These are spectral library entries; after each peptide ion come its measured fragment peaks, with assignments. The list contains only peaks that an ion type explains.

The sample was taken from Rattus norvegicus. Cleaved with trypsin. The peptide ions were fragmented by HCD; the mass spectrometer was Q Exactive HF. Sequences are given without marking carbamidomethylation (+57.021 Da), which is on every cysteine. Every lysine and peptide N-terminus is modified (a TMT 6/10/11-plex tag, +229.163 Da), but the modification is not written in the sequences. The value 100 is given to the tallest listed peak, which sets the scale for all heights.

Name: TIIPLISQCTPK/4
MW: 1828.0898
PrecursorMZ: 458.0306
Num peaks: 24
101.0714 5 immonium Q
133.0432 8 immonium C(cam)
183.1493 9 internal-IP-CO
198.0879 3 internal-SQ-H2O
211.1443 13 internal-IP
216.0987 8 internal-SQ
230.1706 16 cleaved tag
237.1682 15 y2²⁺
324.2289 4 internal-IIP
331.2178 11 b1
358.2670 4 y1-H2O
376.2759 36 y1
411.2602 3 internal-PLIS
416.3092 6 a2
426.2927 3 b2-H2O
444.3029 61 b2
473.3292 100 y2
529.3934 4 a3
539.3164 3 internal-PLISQ
557.3868 53 b3
574.3762 5 y3
734.4078 6 y4
767.5239 17 b5
880.6071 4 b6
Confidence in the match: 0.99

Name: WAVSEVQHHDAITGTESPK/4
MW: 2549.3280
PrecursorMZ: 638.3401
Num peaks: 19
102.0555 16 immonium E
110.0718 58 immonium H
230.1706 90 cleaved tag
237.1684 45 y2²⁺
280.6837 9 y3²⁺
376.2766 100 y1
473.3307 98 y2
497.2495 11 b11³⁺
560.3632 32 y3
624.3417 10 y10²⁺
689.4045 11 y4
709.8538 26 b10²⁺
745.3757 47 b11²⁺
801.9143 26 b12²⁺
802.4218 30 b5
843.4408 15 b13-H2O²⁺
901.4860 87 b6
922.4717 16 b15-H2O²⁺
987.4892 11 b16-NH3²⁺
Confidence in the match: 0.99